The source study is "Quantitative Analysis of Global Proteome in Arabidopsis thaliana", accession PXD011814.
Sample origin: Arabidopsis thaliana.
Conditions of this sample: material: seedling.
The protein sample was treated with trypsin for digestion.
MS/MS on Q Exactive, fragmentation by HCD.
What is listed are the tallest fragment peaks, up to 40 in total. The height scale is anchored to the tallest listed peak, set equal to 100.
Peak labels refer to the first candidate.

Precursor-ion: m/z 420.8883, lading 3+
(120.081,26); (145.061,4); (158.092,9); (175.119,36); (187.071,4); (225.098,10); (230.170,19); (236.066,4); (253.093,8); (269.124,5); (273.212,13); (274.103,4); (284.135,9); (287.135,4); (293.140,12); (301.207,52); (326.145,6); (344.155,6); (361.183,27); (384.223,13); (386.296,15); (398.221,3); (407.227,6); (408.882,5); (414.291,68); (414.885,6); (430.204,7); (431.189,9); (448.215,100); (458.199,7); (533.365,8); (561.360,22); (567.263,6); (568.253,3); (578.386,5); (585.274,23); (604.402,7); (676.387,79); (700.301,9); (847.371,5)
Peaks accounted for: 448.215 = y4; 676.387 = b4; 414.291 = b2; 301.207 = b1; 175.119 = y1; 361.183 = y3; 120.081 = imm(F); 585.274 = y5; 561.360 = b3; 230.170 = tag ion; 386.296 = a2; 273.212 = a1; 293.140 = y5 2+; 225.098 = internal HS; 284.135 = y5-H2O 2+; 431.189 = y4-NH3; 700.301 = y6; 158.092 = y1-NH3; 533.365 = a3; 253.093 = internal DH; 430.204 = y4-H2O; 407.227 = b5 2+; 414.885 = parent-H2O 3+; 567.263 = y5-H2O; 344.155 = y3-NH3; 847.371 = y7; 274.103 = internal SGE; 187.071 = internal GE; 145.061 = internal SG; 287.135 = y2-NH3; 398.221 = b5-H2O 2+
Interpretation: [TMT6plex]-ALFDHSGER (very strong, 99%)
Calculated monoisotopic mass: 1259.6461 Da
Error: -2.4 ppm
Share of listed intensity explained: 92%
Backbone bonds with an ion: 7 of 8
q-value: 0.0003
Precursor neutral mass: 1259.643 Da
Stretches of unproven order: G7-E8